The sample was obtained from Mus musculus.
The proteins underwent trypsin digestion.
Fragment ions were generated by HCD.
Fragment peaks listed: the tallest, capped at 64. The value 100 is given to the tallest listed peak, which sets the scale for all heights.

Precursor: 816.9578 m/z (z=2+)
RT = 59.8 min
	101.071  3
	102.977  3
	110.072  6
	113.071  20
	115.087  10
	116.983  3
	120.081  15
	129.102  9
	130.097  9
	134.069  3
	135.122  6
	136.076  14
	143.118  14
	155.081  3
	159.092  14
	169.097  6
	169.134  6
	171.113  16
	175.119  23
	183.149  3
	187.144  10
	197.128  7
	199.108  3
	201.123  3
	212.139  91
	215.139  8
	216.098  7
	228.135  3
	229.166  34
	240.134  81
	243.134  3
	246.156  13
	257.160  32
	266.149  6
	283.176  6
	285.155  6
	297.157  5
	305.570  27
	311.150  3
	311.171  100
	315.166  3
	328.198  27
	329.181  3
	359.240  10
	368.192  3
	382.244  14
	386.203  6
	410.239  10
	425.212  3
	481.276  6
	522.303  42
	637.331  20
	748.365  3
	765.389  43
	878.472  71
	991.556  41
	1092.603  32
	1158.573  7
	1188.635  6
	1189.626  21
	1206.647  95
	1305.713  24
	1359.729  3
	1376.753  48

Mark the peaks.
311.17 [b3-NH3]; 1206.65 [y10]; 240.13 [b2-NH3]; 878.47 [y7]; 1376.75 [y12]; 765.39 [y6]; 522.30 [y4]; 991.56 [y8]; 229.17 [a2]; 1092.60 [y9]; 257.16 [b2]; 328.20 [b3]; 1305.71 [y11]; 175.12 [y1]; 1189.63 [y10-NH3]; 637.33 [y5]; 171.11 [int VA]; 136.08 [Y immonium]; 143.12 [int VA-CO]; 246.16 [y2]; 187.14 [int TL-CO]; 410.24 [b4-NH3]; 359.24 [y3]; 130.10 [a1]; 215.14 [int TL]; 197.13 [int TL-H2O]; 216.10 [int NT]; 285.16 [int AVN]; 386.20 [int AVNT]; 1188.64 [y10-H2O]; 297.16 [int VNT-H2O]; 315.17 [int VNT]; 101.07 [Q immonium]; 1359.73 [y12-NH3]; 748.37 [y6-NH3]; 329.18 [int NTL]

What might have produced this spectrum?
R(cit)VAVNTLLQDYLAR [probable]

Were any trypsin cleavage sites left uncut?
No missed sites.

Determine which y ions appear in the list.
y1, y2, y3, y4, y5, y6, y7, y8, y9, y10, y11 and y12.

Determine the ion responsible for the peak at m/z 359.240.
It is y3 at m/z 359.240: the last 3 residues (LAR), charge 1+.